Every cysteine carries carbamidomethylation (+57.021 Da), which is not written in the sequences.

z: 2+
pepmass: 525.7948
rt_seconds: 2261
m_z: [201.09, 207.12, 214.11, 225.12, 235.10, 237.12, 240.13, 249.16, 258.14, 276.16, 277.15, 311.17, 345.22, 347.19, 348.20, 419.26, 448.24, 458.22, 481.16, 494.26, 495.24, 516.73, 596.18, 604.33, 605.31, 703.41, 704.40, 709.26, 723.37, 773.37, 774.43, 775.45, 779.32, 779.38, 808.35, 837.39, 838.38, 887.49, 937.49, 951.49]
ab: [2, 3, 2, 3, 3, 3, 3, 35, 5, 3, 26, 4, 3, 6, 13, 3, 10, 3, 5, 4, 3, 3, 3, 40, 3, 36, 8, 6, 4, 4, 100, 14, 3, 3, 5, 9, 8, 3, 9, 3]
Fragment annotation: y3+ +AEK (347.19) | y4+ +T (448.24) | y6+ +GV (604.33) | y7+ +V (703.41) | y8+ +A (774.43) | y9+ +Y (937.49) | b2+ +LY (277.15) | b3+ +A (348.20) | b7+ (704.40) | b8+ +A (775.45) | y2-H2O+ (258.14) | a2+ (249.16) | int AE (201.09)
Proposed peptides:
* LYAVGVTAEK | 99%
Mods: none
Elemental formula: C48H79N11O15
Mass error: -0.6 ppm
Intensity explained: 75%
Order taken from the database: G5-V6, E9-K10

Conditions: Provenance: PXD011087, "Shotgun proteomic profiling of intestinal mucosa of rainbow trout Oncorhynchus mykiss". The sample derives from Oncorhynchus mykiss. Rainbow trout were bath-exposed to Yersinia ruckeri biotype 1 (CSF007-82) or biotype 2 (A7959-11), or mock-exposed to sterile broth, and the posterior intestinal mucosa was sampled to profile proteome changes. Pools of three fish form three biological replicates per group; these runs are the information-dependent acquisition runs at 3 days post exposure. Protease for the digest: trypsin. The instrument used was TripleTOF 5600.